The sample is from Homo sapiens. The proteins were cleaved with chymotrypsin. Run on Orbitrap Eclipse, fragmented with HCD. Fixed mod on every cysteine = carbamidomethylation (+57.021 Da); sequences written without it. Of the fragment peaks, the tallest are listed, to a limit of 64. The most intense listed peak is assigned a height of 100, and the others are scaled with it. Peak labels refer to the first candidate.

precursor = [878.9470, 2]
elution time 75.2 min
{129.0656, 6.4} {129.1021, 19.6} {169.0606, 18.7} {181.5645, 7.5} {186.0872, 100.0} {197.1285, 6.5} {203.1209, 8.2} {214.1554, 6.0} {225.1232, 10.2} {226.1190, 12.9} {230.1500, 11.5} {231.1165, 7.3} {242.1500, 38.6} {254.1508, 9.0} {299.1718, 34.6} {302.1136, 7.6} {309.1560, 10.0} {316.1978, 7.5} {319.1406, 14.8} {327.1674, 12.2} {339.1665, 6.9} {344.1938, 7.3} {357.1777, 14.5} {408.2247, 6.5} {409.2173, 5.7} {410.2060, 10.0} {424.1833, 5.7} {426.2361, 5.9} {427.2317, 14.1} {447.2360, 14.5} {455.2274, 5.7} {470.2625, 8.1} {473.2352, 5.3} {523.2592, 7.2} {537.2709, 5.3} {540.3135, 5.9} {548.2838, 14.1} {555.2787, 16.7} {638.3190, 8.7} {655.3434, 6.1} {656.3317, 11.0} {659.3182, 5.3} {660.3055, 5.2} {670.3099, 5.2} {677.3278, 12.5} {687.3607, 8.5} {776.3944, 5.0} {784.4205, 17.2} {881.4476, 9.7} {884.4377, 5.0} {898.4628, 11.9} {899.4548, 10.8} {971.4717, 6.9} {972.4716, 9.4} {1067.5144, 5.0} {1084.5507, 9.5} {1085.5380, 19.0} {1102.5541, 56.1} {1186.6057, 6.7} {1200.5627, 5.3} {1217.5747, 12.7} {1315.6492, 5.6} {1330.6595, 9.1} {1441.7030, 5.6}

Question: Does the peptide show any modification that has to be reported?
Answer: No modifications to list.

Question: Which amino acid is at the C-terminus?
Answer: Tryptophan (W).

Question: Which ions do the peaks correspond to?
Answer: 169.0606 is b2-NH3 | 186.0872 is b2 | 214.1554 is int. QI-CO | 226.1190 is int. PQ | 230.1500 is int. TK | 242.1500 is int. QI | 299.1718 is b3 | 302.1136 is y2-NH3 | 309.1560 is int. PQT-H2O | 319.1406 is y2 | 327.1674 is int. PQT | 344.1938 is int. TKN | 357.1777 is int. QLD | 409.2173 is b4-H2O | 410.2060 is b4-NH3 | 426.2361 is int. PQTV | 427.2317 is b4 | 447.2360 is y3 | 470.2625 is int. IQLD | 473.2352 is int. ETKN | 540.3135 is b5 | 548.2838 is y4 | 555.2787 is int. PQTVE | 638.3190 is b6-NH3 | 655.3434 is b6 | 659.3182 is y5-H2O | 660.3055 is y5-NH3 | 677.3278 is y5 | 776.3944 is y6 | 1084.5507 is y9-H2O | 1085.5380 is y9-NH3 | 1102.5541 is y9 | 1200.5627 is y10-NH3 | 1217.5747 is y10 | 1330.6595 is y11 | 1441.7030 is y12-NH3

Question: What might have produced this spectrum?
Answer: {"GQIQLDPQTVETKNW": "99%"}

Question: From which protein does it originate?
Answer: Active breakpoint cluster region-related protein (ABR, Q12979), residues 594 to 608.

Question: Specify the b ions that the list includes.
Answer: b2, b3, b4, b5 and b6.

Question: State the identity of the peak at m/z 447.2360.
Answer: Assignment for m/z 447.2360: y3, i.e. the last 3 residues (KNW), charge 1+.

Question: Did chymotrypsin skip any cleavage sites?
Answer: Count: 1. Location: after L5.